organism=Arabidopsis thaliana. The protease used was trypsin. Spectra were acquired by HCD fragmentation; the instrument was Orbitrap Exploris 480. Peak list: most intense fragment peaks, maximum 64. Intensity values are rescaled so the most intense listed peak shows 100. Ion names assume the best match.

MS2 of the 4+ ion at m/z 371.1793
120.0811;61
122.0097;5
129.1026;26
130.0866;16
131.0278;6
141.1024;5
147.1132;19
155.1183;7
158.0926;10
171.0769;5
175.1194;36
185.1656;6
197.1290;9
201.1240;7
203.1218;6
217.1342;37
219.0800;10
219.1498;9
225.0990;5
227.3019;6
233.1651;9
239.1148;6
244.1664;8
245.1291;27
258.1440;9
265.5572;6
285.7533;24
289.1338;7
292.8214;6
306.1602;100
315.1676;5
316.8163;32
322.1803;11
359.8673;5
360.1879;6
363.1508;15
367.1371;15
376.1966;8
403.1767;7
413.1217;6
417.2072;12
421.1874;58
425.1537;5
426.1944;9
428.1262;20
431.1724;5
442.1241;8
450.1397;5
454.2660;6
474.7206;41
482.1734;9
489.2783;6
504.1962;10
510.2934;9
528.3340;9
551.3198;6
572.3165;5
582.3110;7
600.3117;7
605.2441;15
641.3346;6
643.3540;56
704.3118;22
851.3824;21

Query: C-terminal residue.
R, arginine.

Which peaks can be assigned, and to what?
120.0811 -> F immonium | 158.0926 -> y1-NH3 | 175.1194 -> y1 | 201.1240 -> internal-VT | 217.1342 -> a2 | 239.1148 -> internal-TH | 245.1291 -> b2 | 289.1338 -> y2-NH3 | 306.1602 -> y2 | 316.8163 -> b8+++ | 360.1879 -> b6++ | 367.1371 -> internal-HND | 403.1767 -> y3-H2O | 417.2072 -> b7++ | 421.1874 -> y3 | 474.7206 -> b8++ | 504.1962 -> internal-HHND | 582.3110 -> b5

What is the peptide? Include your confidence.
PFVTHHNDLDMR
Confidence: near certain, 99%